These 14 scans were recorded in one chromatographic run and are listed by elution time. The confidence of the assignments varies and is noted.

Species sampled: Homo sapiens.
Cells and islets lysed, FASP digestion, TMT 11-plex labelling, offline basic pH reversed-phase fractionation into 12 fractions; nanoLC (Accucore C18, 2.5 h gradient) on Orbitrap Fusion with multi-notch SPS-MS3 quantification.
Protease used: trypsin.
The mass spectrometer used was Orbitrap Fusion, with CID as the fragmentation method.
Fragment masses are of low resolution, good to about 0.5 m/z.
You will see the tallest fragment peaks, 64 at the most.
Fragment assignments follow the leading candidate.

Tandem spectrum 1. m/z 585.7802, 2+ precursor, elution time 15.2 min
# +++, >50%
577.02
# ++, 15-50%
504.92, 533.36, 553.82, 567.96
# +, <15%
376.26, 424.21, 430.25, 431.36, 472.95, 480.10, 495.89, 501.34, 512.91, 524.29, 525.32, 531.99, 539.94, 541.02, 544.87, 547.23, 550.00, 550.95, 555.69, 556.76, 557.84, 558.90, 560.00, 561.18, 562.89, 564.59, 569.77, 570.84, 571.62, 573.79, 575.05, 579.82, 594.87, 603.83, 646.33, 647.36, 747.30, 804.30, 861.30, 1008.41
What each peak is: 646.33 is b4, 747.30 is b5 +T, 804.30 is b6 +G, 861.30 is b7 +G, 1008.41 is b8 +M(+15.99), 577.02 is prec-18^2, 647.36 is b4 iso1
Interpretation: (+229.16)-LSSETGGM(+15.99)GS
Confidence in the match: 80%
Next best: nothing close

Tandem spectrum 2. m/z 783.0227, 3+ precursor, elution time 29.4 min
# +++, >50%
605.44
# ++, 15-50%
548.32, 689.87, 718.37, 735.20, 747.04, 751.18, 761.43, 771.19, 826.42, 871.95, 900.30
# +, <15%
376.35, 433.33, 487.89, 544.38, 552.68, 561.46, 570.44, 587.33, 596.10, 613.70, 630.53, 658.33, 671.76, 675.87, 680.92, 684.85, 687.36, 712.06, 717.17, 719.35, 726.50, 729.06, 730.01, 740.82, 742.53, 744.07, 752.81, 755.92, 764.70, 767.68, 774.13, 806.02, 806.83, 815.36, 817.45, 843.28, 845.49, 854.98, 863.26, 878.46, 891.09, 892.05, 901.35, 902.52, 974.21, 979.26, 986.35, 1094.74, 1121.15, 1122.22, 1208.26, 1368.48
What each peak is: 376.35 is y1 +K(+229.16), 433.33 is y2 +G, 548.32 is y3 +N(+0.98), 605.44 is y4 +G, 718.37 is y5 +L, 878.46 is y6 +C(+57.02), 570.44 is y8^2 +C(+57.02)T, 613.70 is y9^2 +S, 752.81 is y11^2 +MM(+15.99), 845.49 is y13^2 +GQ, 544.38 is b3 +(+229.16)-QGE, 658.33 is b4 +N, 843.28 is b6 +GQ, 974.21 is b7 +M, 1368.48 is b10 +M(+15.99)SC(+57.02), 684.85 is b10^2, 735.20 is b11^2 +T, 871.95 is b13^2 +C(+57.02)L, 900.30 is b14^2 +G, 587.33 is y4-18, 826.42 is b6-17, 675.87 is b10-18^2, 726.50 is b11-18^2, 561.46 is b8^2 or y8-18^2, 815.36 is b12^2 or a6, 719.35 is y5 iso1
Interpretation: (+229.16)-QGENGQMM(+15.99)SC(+57.02)TC(+57.02)LGN(+0.98)GK(+229.16)
Confidence in the match: 95%
Next best: nothing close

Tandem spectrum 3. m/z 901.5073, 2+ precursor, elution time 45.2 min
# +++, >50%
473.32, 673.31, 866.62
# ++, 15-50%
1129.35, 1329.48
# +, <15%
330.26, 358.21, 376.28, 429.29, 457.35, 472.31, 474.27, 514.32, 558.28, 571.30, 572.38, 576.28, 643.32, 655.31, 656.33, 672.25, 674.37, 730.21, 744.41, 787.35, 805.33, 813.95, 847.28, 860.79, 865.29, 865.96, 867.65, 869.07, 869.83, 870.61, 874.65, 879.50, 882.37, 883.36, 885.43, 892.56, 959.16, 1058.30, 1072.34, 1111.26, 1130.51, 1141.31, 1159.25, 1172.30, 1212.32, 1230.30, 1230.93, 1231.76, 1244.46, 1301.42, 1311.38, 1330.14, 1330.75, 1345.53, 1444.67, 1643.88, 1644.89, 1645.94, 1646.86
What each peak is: 376.28 is y1 +K(+229.16), 473.32 is y2 +P, 572.38 is y3 +V, 643.32 is y4 +A, 744.41 is y5 +T, 1129.35 is y10, 1244.46 is y11 +N(+0.98), 1345.53 is y12 +T, 1444.67 is y13 +V, 457.35 is b2 +(+229.16)-QV, 558.28 is b3 +T, 673.31 is b4 +N(+0.98), 1058.30 is b9, 1329.48 is b12 +TAV, 883.36 is y7-17, 892.56 is prec-18^2, 474.27 is y2 iso1, 674.37 is b4 iso1, 1130.51 is y10 iso1
Interpretation: (+229.16)-QVTN(+0.98)GGDGVTAVPK(+229.16)
Confidence in the match: 99%
Next best: nothing close

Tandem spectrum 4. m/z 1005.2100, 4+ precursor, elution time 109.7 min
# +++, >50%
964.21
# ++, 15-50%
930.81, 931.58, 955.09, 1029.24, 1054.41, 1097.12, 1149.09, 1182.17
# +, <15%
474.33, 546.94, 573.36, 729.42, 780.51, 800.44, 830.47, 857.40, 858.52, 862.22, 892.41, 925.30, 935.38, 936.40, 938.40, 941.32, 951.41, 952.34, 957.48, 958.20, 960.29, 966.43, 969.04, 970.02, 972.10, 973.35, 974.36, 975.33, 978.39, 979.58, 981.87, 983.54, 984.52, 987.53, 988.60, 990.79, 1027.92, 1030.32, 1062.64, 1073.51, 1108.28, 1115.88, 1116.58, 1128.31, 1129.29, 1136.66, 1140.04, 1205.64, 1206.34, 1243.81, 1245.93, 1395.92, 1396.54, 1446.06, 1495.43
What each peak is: 573.36 is y5, 729.42 is y7 +GV, 857.40 is y9 +GA, 1029.24 is y11 +GD, 1128.31 is y12 +V, 981.87 is y20^2, 935.38 is b14^2, 964.21 is b15^2 +G, 1027.92 is b16^2 +Q, 892.41 is b22^3, 930.81 is b23^3 +D, 1097.12 is b29^3, 1115.88 is b30^3 +G, 1149.09 is b31^3 +V, 1182.17 is b32^3 +V, 1205.64 is b33^3 +A, 973.35 is y20-17^2 or y20-18^2, 858.52 is y9 iso1, 1030.32 is y11 iso1, 1129.29 is y12 iso1
Interpretation: (+229.16)-LVHDM(+15.99)NHPPSGEYFGQC(+57.02)GGC(+57.02)GEDVVGDGAGVVALDR selected as M+1
Confidence in the match: 90%
Next best: nothing close

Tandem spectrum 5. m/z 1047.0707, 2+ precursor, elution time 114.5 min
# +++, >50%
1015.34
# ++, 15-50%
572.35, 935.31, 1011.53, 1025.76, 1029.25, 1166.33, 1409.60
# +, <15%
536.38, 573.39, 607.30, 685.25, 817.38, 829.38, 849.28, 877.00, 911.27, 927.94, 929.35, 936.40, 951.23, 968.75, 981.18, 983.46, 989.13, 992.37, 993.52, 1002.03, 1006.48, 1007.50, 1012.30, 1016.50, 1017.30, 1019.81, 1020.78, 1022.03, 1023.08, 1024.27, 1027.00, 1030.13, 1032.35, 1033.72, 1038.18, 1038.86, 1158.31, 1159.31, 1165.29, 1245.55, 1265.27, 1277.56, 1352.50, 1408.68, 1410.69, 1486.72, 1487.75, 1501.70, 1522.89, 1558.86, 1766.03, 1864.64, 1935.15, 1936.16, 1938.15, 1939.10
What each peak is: 536.38 is y2 +C(+57.02)K(+229.16), 607.30 is y3 +A, 935.31 is y6 +SIQ, 1165.29 is y8 +TE, 1408.68 is y11 +GSV, 572.35 is b3 +(+229.16)-VN(+0.98)Q, 685.25 is b4 +I, 829.38 is b6 +GS, 1029.25 is b8 +VT, 1158.31 is b9 +E, 1245.55 is b10 +S, 1486.72 is b12 +IQ, 911.27 is b7-17, 1011.53 is b8-18, 1038.18 is prec-18^2, 936.40 is y6 iso1, 1030.13 is b8 iso1
Interpretation: (+229.16)-VN(+0.98)QIGSVTESIQAC(+57.02)K(+229.16)
Confidence in the match: 55%
Next best: (+229.16)-VNQ(+0.98)IGSVTESLQAC(+57.02)K(+229.16) 30%; (+229.16)-VNQ(+0.98)IGSVTESIQAC(+57.02)K(+229.16) 10%

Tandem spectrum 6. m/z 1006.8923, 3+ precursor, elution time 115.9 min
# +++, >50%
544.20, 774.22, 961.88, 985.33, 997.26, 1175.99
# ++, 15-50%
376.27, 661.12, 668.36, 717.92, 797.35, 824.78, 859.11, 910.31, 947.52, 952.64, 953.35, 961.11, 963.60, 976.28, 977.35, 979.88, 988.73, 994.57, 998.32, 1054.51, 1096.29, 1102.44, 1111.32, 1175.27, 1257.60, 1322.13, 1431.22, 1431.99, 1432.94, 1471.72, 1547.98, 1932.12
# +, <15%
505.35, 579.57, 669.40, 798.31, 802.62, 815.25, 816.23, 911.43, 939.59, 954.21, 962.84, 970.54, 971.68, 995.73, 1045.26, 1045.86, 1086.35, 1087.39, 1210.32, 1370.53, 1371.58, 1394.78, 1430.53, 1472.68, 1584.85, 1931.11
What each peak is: 376.27 is y1 +K(+229.16), 505.35 is y2 +E, 668.36 is y3 +Y, 797.35 is y4 +E, 910.31 is y5 +L, 997.26 is y6 +S, 1096.29 is y7 +V, 1210.32 is y8 +N, 1370.53 is y9 +C(+57.02), 1471.72 is y10 +T, 1584.85 is y11 +L, 971.68 is b4, 1086.35 is b5 +D, 579.57 is b6^2 +A, 661.12 is b7^2 +Y, 717.92 is b8^2 +I, 774.22 is b9^2 +L, 824.78 is b10^2 +T, 961.88 is b12^2 +C(+57.02)N, 1054.51 is b14^2 +VS, 1111.32 is b15^2 +L, 1175.99 is b16^2 +E, 1257.60 is b17^2 +Y, 1322.13 is b18^2 +E, 952.64 is b12-18^2, 544.20 is b5^2 or b10-18^3, 953.35 is b4-18 or b12-17^2, 1102.44 is b15-17^2 or b15-18^2, 669.40 is y3 iso1, 798.31 is y4 iso1, 911.43 is y5 iso1, 998.32 is y6 iso1, 1087.39 is b5 iso1, 1371.58 is y9 iso1, 1472.68 is y10 iso1
Interpretation: (+229.16)-K(+229.16)RVEDAYILTC(+57.02)NVSLEYEK(+229.16) selected as M+1
Confidence in the match: 99%
Next best: nothing close

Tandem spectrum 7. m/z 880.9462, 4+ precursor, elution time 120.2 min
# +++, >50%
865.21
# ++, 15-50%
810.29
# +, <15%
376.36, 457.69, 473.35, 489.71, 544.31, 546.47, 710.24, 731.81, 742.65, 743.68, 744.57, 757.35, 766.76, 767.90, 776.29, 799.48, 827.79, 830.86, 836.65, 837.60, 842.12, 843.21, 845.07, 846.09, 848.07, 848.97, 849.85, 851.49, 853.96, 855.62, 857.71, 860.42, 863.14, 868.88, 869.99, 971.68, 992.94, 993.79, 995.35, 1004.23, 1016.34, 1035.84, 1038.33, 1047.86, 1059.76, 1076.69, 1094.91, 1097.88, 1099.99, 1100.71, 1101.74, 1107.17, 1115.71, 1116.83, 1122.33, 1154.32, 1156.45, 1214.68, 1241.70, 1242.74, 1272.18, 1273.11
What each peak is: 992.94 is y20^3, 1272.18 is b20^2
Interpretation: (+229.16)-DAGAPTYMYEFQYRPSFSSDM(+15.99)K(+229.16)PK(+229.16) selected as M+1
Confidence in the match: 50%
Next best: (+229.16)-DAGAPTYMYEFQYRPSFSSDMK(+229.16)P(+15.99)K(+229.16) selected as M+1 10%; (+229.16)-DAGAPTYM(+15.99)YEFQYRPSFSSDMK(+229.16)PK(+229.16) selected as M+1 10%

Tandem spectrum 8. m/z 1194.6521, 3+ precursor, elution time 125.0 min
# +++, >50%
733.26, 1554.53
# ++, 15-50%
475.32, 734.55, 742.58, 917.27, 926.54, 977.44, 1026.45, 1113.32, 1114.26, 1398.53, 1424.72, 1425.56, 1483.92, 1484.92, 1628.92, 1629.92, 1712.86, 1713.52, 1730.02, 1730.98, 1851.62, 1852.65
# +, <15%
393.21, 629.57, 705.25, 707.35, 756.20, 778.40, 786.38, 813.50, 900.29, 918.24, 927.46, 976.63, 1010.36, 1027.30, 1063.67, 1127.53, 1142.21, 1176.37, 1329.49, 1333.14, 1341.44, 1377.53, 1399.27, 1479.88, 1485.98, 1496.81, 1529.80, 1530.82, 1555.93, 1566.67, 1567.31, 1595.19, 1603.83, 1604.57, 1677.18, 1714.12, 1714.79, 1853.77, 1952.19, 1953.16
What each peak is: 475.32 is y2 +VK(+229.16), 786.38 is y5 +PVD, 900.29 is y6 +N, 629.57 is y7^2 +K(+229.16), 1483.92 is y9 +PE, 742.58 is y9^2, 778.40 is y10^2 +A, 813.50 is y11^2 +A, 1851.62 is y13 +PE, 926.54 is y13^2, 977.44 is y14^2 +T, 1026.45 is y15^2 +V, 1424.72 is y23^2, 1566.67 is y26^2 +PGE, 1595.19 is y27^2 +G, 1063.67 is y27^3, 393.21 is b1 +(+229.16)-Y, 733.26 is b5, 917.27 is b7 +PS, 1113.32 is b9 +PV, 1329.49 is b11 +SE, 1529.80 is b13 +TV, 1628.92 is b14 +V, 1730.02 is b15 +T, 1341.44 is b22^2, 1398.53 is b23^2 +N, 1603.83 is b27^2, 705.25 is a5, 918.24 is b7 iso1, 1114.26 is b9 iso1, 1484.92 is y9 iso1, 1530.82 is b13 iso1, 1629.92 is b14 iso1, 1730.98 is b15 iso1, 1852.65 is y13 iso1
Interpretation: (+229.16)-YGPGEPSPVSETVVTPEAAPEK(+229.16)NPVDVK(+229.16) selected as M+1
Confidence in the match: 90%
Next best: (+229.16)-YGPGEPSPVSETVVTPEAAPEK(+229.16)N(+0.98)PVDVK(+229.16) 5%

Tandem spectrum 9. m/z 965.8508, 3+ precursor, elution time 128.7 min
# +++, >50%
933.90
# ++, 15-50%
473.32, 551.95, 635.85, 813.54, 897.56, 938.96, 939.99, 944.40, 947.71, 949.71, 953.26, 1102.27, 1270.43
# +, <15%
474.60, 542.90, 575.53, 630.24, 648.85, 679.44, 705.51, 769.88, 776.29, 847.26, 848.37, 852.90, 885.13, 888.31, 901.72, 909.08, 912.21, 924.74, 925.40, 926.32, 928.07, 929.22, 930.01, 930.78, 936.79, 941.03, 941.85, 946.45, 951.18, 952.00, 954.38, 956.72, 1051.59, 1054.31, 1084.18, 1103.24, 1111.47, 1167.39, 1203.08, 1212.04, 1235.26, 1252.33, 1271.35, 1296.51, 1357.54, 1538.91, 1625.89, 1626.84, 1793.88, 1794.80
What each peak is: 473.32 is y2 +PK(+229.16), 776.29 is y5 +TSD, 847.26 is y6 +A, 474.60 is y7^2 +T, 1102.27 is y9 +PG, 551.95 is y9^2, 1270.43 is y11 +PA, 635.85 is y11^2, 1357.54 is y12 +S, 679.44 is y12^2, 953.26 is b7, 1054.31 is b8 +T, 1167.39 is b9 +I, 1296.51 is b10 +E, 648.85 is b10^2, 705.51 is b11^2 +L, 769.88 is b12^2 +E, 813.54 is b13^2 +S, 1793.88 is b15 +PA, 897.56 is b15^2, 1212.04 is b22^2, 852.90 is b14-18^2, 888.31 is b15-18^2, 936.79 is b16-18^2, 1051.59 is b19-18^2, 1203.08 is b22-18^2, 925.40 is a7, 848.37 is y6 iso1, 954.38 is b7 iso1, 1103.24 is y9 iso1, 1271.35 is y11 iso1, 1794.80 is b15 iso1
Interpretation: (+229.16)-IQNDGPVTIELESPAPGTATSDPK(+229.16)
Confidence in the match: 90%
Next best: nothing close

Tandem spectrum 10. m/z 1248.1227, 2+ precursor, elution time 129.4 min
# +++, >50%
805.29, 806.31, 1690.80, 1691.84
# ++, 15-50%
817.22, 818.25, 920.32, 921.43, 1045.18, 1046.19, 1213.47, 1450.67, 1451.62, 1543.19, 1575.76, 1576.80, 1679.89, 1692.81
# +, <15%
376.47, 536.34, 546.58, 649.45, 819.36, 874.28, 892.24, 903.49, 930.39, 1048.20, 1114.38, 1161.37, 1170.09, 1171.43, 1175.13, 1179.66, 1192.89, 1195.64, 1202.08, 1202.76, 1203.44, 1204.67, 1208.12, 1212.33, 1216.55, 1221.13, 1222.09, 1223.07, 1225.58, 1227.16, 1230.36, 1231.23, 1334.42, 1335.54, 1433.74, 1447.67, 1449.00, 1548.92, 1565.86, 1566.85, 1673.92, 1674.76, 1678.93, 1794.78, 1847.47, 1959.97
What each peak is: 376.47 is y1 +K(+229.16), 536.34 is y2 +C(+57.02), 649.45 is y3 +L, 805.29 is y5 +GV, 920.32 is y6 +N(+0.98), 1161.37 is y8 +IQ, 1450.67 is y10 +EC(+57.02), 1565.86 is y11 +D, 1678.93 is y12 +I, 817.22 is b5, 930.39 is b6 +I, 1045.18 is b7 +D, 1334.42 is b9 +EC(+57.02), 1447.67 is b10 +I, 1575.76 is b11 +Q, 1690.80 is b12 +N(+0.98), 1959.97 is b15 +GVL, 903.49 is y6-17, 1433.74 is y10-17, 806.31 is y5 iso1, 818.25 is b5 iso1
Interpretation: (+229.16)-QAC(+57.02)IDIDEC(+57.02)IQN(+0.98)GVLC(+57.02)K(+229.16)
Confidence in the match: 99%
Next best: nothing close

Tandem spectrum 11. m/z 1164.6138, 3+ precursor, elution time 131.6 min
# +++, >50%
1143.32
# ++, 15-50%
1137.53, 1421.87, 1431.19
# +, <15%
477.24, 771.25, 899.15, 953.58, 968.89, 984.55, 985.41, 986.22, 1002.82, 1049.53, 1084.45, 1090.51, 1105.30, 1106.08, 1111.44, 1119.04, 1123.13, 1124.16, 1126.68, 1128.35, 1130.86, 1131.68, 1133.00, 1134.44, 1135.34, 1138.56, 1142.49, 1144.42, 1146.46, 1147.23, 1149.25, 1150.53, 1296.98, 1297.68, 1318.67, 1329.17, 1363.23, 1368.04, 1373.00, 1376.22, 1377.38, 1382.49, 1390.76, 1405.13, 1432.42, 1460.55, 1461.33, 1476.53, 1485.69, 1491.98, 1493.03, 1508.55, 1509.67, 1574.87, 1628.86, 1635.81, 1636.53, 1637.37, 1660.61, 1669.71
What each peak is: 477.24 is y2 +TK(+229.16), 1491.98 is y9, 984.55 is y13^2, 1460.55 is y21^2, 1131.68 is y6-18, 1493.03 is y9 iso1
Interpretation: (+229.16)-DNLAQQSFNM(+15.99)EQANYTIQSLK(+229.16)DTK(+229.16) selected as M+1
Confidence in the match: 50%
Next best: (+229.16)-DNLAQQSFNM(+15.99)EQAN(+0.98)YTIQSLK(+229.16)DTK(+229.16) 10%

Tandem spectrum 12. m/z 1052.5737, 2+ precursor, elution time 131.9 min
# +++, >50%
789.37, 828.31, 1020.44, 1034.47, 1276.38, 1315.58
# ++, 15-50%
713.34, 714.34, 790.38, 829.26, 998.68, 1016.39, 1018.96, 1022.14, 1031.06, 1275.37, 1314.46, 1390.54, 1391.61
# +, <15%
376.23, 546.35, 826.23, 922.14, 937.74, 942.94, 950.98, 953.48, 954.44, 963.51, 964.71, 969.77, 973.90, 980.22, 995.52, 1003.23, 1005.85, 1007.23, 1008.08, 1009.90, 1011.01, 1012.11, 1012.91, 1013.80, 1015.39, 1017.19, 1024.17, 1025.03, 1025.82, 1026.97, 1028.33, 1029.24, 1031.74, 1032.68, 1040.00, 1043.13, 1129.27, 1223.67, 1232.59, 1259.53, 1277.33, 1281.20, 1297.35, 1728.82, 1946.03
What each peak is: 376.23 is y1 +K(+229.16), 546.35 is y3 +GL, 789.37 is y5 +GW, 1275.37 is y9, 1390.54 is y10 +D, 713.34 is b4, 828.31 is b5 +D, 1314.46 is b9, 1297.35 is b9-17, 1043.13 is prec-18^2
Interpretation: (+229.16)-RIVDDWANDGWGLK(+229.16) selected as M+1
Confidence in the match: 55%
Next best: nothing close

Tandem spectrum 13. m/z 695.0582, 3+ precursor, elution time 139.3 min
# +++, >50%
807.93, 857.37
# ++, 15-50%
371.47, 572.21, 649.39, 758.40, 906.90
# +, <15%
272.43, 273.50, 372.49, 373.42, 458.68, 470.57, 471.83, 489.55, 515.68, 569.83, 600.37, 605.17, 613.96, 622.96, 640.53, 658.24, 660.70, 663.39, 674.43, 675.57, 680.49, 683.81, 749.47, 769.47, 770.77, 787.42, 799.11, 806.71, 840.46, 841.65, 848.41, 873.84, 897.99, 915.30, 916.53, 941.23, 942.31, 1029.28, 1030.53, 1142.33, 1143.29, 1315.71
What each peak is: 272.43 is y2 +PR, 371.47 is y3 +V, 470.57 is y4 +V, 840.46 is y8, 674.43 is b4, 787.42 is b5 +L, 572.21 is b8^2 +QNL, 658.24 is b10^2 +TA, 758.40 is b12^2 +AE, 807.93 is b13^2 +V, 857.37 is b14^2 +V, 906.90 is b15^2 +V, 372.49 is y3 iso1, 675.57 is b4 iso1, 841.65 is y8 iso1
Interpretation: (+229.16)-TVN(+0.98)ELQNLTAAEVVVPR
Confidence in the match: 90%
Next best: nothing close

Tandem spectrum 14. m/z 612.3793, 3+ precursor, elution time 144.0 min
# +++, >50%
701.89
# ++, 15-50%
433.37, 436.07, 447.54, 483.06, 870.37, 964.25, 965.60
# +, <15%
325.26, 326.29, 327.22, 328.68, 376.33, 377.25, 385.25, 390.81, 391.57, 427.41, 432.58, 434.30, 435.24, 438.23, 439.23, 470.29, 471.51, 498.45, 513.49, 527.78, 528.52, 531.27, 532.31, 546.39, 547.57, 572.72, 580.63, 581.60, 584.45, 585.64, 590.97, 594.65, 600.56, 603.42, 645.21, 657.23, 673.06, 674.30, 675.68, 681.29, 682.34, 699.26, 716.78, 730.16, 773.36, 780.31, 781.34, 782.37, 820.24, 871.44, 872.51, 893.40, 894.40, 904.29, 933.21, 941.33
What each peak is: 376.33 is y1 +K(+229.16), 780.31 is y4 +QYL, 390.81 is y4^2, 893.40 is y5 +L, 447.54 is y5^2, 483.06 is y6^2 +A, 674.30 is y9^2 +ARR, 870.37 is b6, 436.07 is b6^2, 471.51 is b7^2 +A, 527.78 is b8^2 +L, 730.16 is b11^2 +QYL, 377.25 is y1 iso1, 781.34 is y4 iso1, 871.44 is b6 iso1, 894.40 is y5 iso1
Interpretation: (+229.16)-GEAARRALQYLK(+229.16) selected as M+1
Confidence in the match: 30%
Next best: nothing close